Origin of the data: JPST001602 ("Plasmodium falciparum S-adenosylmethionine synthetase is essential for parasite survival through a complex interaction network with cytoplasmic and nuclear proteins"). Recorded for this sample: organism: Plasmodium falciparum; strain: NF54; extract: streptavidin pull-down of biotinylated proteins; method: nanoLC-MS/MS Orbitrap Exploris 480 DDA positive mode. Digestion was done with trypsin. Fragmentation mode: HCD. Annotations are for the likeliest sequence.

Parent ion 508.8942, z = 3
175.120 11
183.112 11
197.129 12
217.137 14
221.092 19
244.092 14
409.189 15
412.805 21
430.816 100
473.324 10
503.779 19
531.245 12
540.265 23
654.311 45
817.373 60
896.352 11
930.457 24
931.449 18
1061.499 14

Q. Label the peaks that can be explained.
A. y1 +R 175.120, y5 540.265, y6 +N 654.311, y7 +Y 817.373, y7++ 409.189, y8 +L 930.457, y9 +M 1061.499, b2 +YG 221.092, internal-NE 244.092

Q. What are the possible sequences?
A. YGNEMLYNGHNGR
Estimated probability: 99%

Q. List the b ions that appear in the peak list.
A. b2.

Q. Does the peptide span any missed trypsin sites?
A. No.